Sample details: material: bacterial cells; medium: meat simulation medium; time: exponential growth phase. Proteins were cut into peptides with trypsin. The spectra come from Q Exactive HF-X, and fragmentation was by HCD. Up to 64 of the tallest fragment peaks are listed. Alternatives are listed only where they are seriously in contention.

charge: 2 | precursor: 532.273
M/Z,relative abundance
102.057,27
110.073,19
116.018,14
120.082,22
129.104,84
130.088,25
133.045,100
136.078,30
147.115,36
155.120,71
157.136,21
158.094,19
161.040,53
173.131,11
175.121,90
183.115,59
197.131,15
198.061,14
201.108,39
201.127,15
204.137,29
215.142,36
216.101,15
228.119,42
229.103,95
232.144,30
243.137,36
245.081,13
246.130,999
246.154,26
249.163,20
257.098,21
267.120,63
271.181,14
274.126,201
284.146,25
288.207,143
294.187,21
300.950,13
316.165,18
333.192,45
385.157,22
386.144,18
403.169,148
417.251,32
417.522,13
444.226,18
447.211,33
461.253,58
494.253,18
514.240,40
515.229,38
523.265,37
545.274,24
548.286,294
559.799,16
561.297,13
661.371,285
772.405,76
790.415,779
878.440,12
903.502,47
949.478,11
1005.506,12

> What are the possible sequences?
C[Carbamidomethyl]IELSQSAR
Confidence: 0.99

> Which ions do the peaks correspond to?
mz,ion
102.057,E immonium
133.045,a1
158.094,y1-NH3
173.131,LS-CO internal
175.121,y1
183.115,LS-H2O internal
201.127,LS internal
215.142,IE-CO internal
216.101,SQ internal
243.137,IE internal
246.130,a2
274.126,b2
316.165,y3-NH3
333.192,y3
385.157,b3-H2O
403.169,b3
444.226,y4-NH3
461.253,y4
523.265,precursor-H2O++
548.286,y5
661.371,y6
772.405,y7-H2O
790.415,y7
903.502,y8

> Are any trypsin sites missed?
Count: 0.

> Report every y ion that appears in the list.
y1, y3, y4, y5, y6, y7 and y8.